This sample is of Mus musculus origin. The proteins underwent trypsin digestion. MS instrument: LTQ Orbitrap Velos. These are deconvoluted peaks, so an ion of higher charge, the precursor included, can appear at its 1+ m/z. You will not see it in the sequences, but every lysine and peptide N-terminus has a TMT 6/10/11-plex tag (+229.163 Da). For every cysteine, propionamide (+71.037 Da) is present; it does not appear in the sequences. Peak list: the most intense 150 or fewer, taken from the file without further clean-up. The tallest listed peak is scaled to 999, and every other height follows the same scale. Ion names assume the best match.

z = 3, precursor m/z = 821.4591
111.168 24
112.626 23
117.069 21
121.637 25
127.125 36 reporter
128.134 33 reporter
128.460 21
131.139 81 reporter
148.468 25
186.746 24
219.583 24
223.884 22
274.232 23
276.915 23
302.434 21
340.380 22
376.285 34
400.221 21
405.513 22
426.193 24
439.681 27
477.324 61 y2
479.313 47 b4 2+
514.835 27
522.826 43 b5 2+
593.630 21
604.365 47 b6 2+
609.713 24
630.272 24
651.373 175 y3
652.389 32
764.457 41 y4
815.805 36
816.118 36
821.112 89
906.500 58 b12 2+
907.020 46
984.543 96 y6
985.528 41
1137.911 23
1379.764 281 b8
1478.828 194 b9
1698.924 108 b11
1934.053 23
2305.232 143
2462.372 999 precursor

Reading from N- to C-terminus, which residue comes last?
That is lysine (K).

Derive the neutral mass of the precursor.
In daltons, 2461.355, from (m/z − 1.00728) × 3.

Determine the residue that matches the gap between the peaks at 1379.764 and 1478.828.
Gap of 99.064 observed, consistent with residue mass 99.068 for valine (V).

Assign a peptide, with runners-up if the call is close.
KIQESYGDVYGICTK
Confidence: 99%

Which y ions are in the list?
y2, y3, y4 and y6.